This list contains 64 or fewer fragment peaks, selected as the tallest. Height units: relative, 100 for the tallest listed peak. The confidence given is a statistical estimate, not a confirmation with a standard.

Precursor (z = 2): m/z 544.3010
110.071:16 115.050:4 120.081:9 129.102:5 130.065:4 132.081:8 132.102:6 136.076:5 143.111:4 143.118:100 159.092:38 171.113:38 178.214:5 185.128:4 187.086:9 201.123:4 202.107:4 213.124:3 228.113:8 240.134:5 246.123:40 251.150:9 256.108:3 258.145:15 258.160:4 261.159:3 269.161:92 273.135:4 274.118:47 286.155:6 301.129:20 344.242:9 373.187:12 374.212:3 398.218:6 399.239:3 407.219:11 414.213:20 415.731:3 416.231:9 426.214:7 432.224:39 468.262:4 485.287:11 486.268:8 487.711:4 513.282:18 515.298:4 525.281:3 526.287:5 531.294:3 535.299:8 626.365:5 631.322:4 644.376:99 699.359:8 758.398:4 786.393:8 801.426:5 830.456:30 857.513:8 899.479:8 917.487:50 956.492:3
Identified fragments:
mz,ion
132.102,y1
269.161,y2
432.224,y3
644.376,y5
830.456,y6
415.731,y6²⁺
917.487,y7
171.113,b2
258.145,b3
956.492,b8
251.150,y2-H2O
414.213,y3-H2O
899.479,y7-H2O
240.134,b3-H2O
426.214,b4-H2O
525.281,b5-H2O
801.426,b7-H2O
143.118,a2
535.299,parent-H2O²⁺
201.123,int(LS)
246.123,int(SW-CO)
256.108,int(SW-H2O)
258.160,int(WV-CO)
273.135,int(YH-CO)
274.118,int(SW)
286.155,int(WV)
301.129,int(YH)
373.187,int(SWV)
399.239,int(WVL)
486.268,int(LSWV)
513.282,int(VLYH)
110.071,imm(H)
136.076,imm(Y)
159.092,imm(W)
Interpretation: GLSWVLYHL, probability 0.99
Calculated mass: 1086.5862 Da; Cleavages seen: 6 of 8; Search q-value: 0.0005; Residues whose order the peaks leave open: G1-L2, V5-L6

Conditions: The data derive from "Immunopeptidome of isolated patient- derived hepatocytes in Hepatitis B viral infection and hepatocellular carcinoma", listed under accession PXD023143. Taxon: Homo sapiens. Sample details: extract: HLA-I bound peptides (immunoprecipitation). A protease was not used on the sample before the peptides were measured. Acquisition: HCD on Orbitrap Fusion Lumos.